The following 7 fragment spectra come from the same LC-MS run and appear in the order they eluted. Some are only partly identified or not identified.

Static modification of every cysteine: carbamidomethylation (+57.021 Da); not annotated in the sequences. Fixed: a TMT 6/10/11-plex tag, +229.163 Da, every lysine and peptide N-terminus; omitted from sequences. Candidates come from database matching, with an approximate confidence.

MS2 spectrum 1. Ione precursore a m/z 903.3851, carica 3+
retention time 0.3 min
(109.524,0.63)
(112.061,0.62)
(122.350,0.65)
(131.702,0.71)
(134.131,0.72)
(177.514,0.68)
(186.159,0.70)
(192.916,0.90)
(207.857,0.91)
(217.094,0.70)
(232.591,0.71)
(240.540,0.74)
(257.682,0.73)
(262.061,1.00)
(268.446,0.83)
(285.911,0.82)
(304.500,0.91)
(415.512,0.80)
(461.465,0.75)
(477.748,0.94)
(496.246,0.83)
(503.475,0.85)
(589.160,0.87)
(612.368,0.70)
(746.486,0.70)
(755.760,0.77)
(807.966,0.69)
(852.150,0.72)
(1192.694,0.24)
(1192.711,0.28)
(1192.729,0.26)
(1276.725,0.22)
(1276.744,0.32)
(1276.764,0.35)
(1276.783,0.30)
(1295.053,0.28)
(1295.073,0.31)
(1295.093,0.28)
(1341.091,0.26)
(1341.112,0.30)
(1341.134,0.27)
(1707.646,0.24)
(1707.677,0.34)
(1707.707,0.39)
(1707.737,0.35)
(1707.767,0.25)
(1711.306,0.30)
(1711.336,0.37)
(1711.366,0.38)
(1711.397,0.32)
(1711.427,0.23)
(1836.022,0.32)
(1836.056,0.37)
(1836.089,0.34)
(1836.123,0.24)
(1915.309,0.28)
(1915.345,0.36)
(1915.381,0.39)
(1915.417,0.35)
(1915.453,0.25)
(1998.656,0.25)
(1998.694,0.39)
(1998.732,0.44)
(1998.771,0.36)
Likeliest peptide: none found

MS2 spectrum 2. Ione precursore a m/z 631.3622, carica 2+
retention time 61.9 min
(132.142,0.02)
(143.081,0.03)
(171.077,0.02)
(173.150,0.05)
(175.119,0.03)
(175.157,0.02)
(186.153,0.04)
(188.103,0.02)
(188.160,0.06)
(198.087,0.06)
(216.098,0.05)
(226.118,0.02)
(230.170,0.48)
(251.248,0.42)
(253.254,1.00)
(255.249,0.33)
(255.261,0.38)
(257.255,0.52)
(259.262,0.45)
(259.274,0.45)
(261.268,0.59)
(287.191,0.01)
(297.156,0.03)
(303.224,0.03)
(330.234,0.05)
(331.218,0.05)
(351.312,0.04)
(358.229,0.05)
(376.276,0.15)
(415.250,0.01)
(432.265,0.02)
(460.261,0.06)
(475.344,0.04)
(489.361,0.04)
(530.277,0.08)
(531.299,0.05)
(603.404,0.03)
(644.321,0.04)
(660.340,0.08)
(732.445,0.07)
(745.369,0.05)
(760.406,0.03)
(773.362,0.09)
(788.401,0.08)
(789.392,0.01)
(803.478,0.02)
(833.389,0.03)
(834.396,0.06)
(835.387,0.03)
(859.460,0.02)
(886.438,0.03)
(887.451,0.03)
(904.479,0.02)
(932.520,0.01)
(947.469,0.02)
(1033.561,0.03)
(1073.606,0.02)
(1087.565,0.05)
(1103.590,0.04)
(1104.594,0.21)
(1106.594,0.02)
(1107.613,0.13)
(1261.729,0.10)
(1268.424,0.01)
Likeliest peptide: QGDNEIK (prob. 0.80); alternatively another sequence or form (prob. 0.20)
Peak assignments:
y1 +K	376.276
y2 +I	489.361
y4 +NE	732.445
b1 +Q	358.229
b2 +G	415.250
b3 +D	530.277
b4 +N	644.321
b5 +E	773.362
a1	330.234
a5	745.369
whole tag	230.170
Probably co-isolated: TEAEQVK, 2+, precursor 631.87. Ions: b2 460.261, y2 475.344, b3 531.299, y3 603.404, b4 660.340, b5 788.401, y5 803.478, y6 932.520

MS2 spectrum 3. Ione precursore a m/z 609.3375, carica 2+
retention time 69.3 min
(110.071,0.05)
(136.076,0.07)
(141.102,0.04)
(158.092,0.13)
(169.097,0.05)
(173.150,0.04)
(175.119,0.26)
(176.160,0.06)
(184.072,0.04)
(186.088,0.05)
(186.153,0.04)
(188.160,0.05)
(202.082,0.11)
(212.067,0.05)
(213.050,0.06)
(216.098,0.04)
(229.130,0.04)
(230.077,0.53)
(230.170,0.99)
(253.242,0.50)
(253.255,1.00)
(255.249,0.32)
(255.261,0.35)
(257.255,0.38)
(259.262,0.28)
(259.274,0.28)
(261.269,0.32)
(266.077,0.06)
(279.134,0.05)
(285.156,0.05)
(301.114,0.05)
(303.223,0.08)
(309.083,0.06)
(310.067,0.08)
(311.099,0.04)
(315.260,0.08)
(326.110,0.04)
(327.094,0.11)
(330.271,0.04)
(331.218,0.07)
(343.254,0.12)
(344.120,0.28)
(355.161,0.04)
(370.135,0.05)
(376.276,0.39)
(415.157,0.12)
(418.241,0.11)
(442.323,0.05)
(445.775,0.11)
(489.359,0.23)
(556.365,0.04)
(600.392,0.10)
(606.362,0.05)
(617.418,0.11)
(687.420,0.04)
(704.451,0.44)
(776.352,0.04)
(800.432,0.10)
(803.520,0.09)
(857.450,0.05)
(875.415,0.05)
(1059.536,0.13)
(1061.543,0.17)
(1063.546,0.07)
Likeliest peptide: LVNEDTAAR (prob. 0.70); alternatively another sequence or form (prob. 0.30)
Peak assignments:
y1 +R	175.119
y4 +TAA	418.241
y7 +NED	776.352
y8 +V	875.415
b1 +L	343.254
b2 +V	442.323
b3 +N	556.365
b5 +ED	800.432
y1-NH3	158.092
y2-NH3	229.130
a1	315.260
whole tag	230.170

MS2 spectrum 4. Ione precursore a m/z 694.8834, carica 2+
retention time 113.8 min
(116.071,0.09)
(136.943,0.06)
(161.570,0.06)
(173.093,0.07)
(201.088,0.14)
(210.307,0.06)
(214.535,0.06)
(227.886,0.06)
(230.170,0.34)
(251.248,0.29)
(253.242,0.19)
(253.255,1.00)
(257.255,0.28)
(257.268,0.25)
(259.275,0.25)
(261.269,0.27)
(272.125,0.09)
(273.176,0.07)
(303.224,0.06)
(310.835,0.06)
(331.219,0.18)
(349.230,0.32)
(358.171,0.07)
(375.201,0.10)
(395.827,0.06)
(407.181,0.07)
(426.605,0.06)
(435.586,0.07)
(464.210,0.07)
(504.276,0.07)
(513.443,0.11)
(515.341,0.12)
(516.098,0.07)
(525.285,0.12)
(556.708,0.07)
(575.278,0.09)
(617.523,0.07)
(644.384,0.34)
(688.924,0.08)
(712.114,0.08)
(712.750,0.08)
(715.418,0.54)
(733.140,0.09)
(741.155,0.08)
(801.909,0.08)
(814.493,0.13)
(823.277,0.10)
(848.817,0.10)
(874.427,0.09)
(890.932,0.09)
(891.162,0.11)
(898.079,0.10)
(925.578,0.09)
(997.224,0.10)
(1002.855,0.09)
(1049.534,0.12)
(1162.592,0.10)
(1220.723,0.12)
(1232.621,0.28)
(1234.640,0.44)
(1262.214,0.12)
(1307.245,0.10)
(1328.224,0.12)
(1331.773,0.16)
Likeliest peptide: TLAEAVAEAER (prob. 0.80); alternatively another sequence or form (prob. 0.20)
Peak assignments:
y3 +AER	375.201
y5 +AE	575.278
y8 +EAV	874.427
b1 +T	331.219
b3 +LA	515.341
b4 +E	644.384
b5 +A	715.418
b6 +V	814.493
y3-NH3	358.171
a1	303.224
whole tag	230.170

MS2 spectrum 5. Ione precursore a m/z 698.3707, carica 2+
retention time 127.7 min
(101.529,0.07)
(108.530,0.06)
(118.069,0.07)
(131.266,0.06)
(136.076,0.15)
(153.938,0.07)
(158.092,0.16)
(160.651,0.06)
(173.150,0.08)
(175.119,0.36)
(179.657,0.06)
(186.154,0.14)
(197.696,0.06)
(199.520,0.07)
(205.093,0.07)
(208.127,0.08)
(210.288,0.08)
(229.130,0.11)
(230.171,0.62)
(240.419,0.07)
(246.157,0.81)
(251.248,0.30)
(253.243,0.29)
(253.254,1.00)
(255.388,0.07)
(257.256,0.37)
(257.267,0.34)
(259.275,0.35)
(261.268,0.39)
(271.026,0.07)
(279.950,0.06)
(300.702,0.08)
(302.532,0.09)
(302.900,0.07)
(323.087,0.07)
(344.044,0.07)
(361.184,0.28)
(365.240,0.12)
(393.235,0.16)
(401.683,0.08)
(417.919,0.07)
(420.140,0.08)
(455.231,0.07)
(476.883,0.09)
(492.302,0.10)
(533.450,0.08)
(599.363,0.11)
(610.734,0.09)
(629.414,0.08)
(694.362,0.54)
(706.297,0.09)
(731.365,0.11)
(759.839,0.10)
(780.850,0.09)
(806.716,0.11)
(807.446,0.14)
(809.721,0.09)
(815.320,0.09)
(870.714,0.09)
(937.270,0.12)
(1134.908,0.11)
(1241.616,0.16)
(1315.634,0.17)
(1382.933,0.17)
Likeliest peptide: YVSDILDDAR (prob. 0.95)
Modified residues: only the fixed ones
Chemical formula: C58[13C]4H99N14[15N]O21
Precursor mass error: +1.7 ppm
Taxon: Mytilus galloprovincialis
Order not shown by the fragments: S3-D4, L6-D7
Peak assignments:
y1 +R	175.119
y2 +A	246.157
y3 +D	361.184
b1 +Y	393.235
b2 +V	492.302
b4 +SD	694.362
b5 +I	807.446
y1-NH3	158.092
y2-NH3	229.130
a1	365.240
immonium Y	136.076
whole tag	230.171

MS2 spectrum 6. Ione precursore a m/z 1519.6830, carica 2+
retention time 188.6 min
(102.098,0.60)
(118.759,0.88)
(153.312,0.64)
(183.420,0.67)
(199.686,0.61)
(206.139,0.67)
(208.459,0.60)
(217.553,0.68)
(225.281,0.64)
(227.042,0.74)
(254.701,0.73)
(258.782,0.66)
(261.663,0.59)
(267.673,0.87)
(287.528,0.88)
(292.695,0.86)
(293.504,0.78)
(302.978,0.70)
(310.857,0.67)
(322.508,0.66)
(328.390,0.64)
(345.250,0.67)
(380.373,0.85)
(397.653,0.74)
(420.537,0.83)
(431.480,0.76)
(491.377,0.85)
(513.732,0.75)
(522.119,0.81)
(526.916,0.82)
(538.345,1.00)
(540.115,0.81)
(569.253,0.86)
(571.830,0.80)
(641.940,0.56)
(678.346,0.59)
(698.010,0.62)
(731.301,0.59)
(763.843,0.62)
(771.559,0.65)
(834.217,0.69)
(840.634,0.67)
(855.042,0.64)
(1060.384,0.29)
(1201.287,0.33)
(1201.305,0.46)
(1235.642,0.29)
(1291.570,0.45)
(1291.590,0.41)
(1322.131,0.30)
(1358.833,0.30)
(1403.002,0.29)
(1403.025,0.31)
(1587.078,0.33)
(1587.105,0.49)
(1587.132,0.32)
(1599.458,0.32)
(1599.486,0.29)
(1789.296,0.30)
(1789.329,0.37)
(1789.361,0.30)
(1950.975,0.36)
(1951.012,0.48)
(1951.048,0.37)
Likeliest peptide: unassigned

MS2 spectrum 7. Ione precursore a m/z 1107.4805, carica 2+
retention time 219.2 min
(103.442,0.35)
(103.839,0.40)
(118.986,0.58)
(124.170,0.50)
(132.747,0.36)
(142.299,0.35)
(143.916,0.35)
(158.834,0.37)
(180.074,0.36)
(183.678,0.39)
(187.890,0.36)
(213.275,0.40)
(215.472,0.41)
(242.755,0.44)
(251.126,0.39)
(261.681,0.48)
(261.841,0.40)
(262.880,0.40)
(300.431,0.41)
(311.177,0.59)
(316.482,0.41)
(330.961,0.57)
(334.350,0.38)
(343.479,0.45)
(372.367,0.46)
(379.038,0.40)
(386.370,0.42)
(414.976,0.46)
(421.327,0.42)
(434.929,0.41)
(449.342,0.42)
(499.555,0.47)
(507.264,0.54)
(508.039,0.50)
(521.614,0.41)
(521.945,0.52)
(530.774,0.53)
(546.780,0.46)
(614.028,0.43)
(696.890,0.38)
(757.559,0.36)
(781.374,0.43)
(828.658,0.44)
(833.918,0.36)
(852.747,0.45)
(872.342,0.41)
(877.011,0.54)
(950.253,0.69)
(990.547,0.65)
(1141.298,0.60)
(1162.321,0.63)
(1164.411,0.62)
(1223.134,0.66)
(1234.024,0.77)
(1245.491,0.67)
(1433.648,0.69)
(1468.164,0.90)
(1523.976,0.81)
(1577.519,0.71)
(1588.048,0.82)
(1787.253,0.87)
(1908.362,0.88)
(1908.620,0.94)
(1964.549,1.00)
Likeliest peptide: none found

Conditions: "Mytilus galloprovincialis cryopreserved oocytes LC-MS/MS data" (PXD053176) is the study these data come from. Sample source (organism): Mytilus galloprovincialis. Sample details: material: oocytes; multiplexed conditions: seawater control, DMSO 1.5 M, ethylene glycol 1.5 M, each cryoprotectant with flash freezing or monitored slow freezing; fraction: 2. The digest was prepared with trypsin. Spectrometer: LTQ Orbitrap Elite.